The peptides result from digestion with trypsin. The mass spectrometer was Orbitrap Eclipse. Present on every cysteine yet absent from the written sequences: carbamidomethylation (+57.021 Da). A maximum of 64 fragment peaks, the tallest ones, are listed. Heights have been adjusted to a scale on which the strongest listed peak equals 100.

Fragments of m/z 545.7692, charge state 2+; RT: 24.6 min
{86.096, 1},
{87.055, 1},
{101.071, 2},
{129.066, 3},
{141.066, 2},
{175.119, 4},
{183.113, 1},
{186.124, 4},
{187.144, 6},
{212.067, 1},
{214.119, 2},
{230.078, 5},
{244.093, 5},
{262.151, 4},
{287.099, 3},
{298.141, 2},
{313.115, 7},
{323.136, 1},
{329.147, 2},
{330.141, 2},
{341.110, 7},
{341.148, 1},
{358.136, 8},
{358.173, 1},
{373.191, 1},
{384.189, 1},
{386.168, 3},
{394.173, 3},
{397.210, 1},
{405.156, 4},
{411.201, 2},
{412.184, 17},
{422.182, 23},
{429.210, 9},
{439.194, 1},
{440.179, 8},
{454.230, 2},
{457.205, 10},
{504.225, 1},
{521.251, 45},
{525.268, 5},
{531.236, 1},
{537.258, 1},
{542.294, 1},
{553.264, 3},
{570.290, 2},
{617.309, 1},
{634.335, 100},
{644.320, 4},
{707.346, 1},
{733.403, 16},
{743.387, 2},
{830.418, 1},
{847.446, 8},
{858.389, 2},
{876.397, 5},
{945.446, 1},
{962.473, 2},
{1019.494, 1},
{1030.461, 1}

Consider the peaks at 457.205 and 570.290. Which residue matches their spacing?
The gap equals 113.085 and corresponds to leucine or isoleucine (L/I), which has a residue mass of 113.084.

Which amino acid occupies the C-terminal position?
Residue: arginine (R).

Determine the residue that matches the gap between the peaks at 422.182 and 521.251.
Subtraction gives 99.069, which matches the residue mass of valine (V) (99.068).

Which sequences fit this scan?
AGDNVLVCSR (confident, 99%)

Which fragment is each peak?
175.119 [y1], 262.151 [y2], 422.182 [y3], 521.251 [y4], 634.335 [y5], 733.403 [y6], 847.446 [y7], 962.473 [y8], 1019.494 [y9], 129.066 [b2], 244.093 [b3], 358.136 [b4], 457.205 [b5], 570.290 [b6], 405.156 [y3-17], 504.225 [y4-17], 617.309 [y5-17], 830.418 [y7-17], 945.446 [y8-17], 341.110 [b4-17], 439.194 [b5-18], 440.179 [b5-17], 553.264 [b6-17], 101.071 [a2], 330.141 [a4], 429.210 [a5], 542.294 [a6], 537.258 [p-17^2], 186.124 [internal-NV-28], 214.119 [internal-NV], 230.078 [internal-DN], 287.099 [internal-GDN], 329.147 [internal-DNV], 373.191 [internal-LVC], 386.168 [internal-GDNV], 86.096 [imm. L/I], 87.055 [imm. N]

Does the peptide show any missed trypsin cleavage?
Zero missed sites.

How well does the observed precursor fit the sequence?
The error is +0.1 ppm relative to the theoretical m/z of 545.7691.

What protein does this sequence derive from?
chlorophyll(ide) b reductase (KIW84_044602, A0A9D5AQL5, Pisum sativum), residues 108 to 117.